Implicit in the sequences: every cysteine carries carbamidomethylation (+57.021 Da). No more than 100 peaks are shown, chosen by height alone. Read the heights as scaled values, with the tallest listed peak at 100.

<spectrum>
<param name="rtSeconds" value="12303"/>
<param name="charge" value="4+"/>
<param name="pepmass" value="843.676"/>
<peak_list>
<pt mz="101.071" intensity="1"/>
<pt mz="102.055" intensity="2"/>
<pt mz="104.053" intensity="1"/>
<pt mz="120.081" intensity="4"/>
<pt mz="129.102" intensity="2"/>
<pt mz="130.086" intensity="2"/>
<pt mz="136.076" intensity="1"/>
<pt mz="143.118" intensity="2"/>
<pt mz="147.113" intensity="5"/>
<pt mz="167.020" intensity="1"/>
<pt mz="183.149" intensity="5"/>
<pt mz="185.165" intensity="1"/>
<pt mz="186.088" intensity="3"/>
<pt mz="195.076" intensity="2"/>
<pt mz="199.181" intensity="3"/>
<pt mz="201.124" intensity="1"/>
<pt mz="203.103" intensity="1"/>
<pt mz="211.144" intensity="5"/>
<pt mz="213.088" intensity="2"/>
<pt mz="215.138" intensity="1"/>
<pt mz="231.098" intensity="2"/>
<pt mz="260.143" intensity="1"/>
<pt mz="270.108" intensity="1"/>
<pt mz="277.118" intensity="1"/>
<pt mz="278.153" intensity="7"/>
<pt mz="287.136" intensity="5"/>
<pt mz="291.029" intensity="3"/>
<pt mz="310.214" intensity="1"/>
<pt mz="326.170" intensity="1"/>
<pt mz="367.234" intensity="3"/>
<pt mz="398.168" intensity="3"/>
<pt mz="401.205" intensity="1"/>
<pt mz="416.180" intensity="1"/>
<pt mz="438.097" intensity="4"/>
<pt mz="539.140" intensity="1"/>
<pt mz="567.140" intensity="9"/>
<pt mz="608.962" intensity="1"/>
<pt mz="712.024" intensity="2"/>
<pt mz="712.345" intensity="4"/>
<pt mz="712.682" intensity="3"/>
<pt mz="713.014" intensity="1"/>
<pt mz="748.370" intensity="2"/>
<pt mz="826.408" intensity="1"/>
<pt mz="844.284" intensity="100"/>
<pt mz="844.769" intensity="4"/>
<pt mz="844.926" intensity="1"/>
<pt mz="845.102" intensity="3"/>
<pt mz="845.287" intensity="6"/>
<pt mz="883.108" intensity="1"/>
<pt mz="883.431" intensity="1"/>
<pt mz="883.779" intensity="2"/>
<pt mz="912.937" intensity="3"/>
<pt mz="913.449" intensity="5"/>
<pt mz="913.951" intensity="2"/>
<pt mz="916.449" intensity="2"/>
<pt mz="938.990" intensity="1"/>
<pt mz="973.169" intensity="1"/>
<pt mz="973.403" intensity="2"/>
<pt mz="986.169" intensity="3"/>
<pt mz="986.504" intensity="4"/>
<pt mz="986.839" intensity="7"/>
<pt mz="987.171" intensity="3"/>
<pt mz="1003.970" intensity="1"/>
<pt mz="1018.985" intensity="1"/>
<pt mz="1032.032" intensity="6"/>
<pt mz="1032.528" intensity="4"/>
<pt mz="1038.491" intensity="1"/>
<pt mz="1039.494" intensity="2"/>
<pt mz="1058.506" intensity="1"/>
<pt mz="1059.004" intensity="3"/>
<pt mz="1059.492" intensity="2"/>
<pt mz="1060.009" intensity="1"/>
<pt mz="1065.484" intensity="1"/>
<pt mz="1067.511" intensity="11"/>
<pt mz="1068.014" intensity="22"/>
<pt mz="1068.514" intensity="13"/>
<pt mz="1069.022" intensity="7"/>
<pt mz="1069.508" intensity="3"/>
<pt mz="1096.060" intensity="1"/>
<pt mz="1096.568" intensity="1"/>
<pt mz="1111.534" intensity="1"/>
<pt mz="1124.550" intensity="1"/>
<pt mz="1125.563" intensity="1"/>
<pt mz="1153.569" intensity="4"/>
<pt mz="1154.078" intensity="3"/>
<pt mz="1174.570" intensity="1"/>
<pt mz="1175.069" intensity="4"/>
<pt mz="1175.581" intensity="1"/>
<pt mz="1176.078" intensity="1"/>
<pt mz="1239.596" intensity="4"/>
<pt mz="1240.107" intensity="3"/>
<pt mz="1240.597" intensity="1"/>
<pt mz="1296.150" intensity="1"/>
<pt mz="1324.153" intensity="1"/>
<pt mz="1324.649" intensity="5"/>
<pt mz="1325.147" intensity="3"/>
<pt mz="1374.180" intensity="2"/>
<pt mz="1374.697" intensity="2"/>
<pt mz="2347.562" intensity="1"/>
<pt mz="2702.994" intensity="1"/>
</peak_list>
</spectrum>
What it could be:
- ETGQPLVGIETLPPDLRDFVEEDNQRFEK | 90%
PTMs: none; Theoretical neutral mass: 3370.6681 Da; Explained intensity: 35%; Bond coverage: 10 of 28; Organism: Homo sapiens; Observed mass: 3370.675 Da; Order taken from the database: E1-T2, G3-Q4, P5-V7, G8-I9, T11-L12, P14-D15, L16-E21, E22-E28
Assignments:
* 147.11 = y1
* 1065.48 = y8
* 912.94 = y14++
* 608.96 = y14+++
* 1018.99 = y16++
* 1067.51 = y17++
* 712.02 = y17+++
* 1174.57 = y19++
* 826.41 = y20+++
* 1324.15 = y22++
* 883.11 = y22+++
* 986.17 = y25+++
* 231.10 = b2
* 416.18 = b4
* 129.10 = y1-H2O
* 130.09 = y1-NH3
* 1058.51 = y17-H2O++
* 1059.00 = y17-NH3++
* 213.09 = b2-H2O
* 270.11 = b3-H2O
* 398.17 = b4-H2O
* 1324.65 = b24-NH3++
* 102.06 = a1
* 203.10 = a2
* 287.14 = int. TGQ
* 310.21 = int. PLV
* 326.17 = int. PDL
* 367.23 = int. PLVG
* 401.21 = int. GIET
* 101.07 = imm. Q
* 120.08 = imm. F
* 986.50 = y25+++ isotope
* 986.84 = y25+++ 2nd isotope
* 987.17 = y25+++ 3rd isotope
* 1068.01 = y17++ isotope
* 1068.51 = y17++ 2nd isotope
* 1069.02 = y17++ 3rd isotope
* 1325.15 = b24-NH3++ isotope

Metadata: Source species: Homo sapiens. The sample: method: Q Exactive, LC-MS/MS. Enzyme used for proteolysis: trypsin. Fragmented by HCD.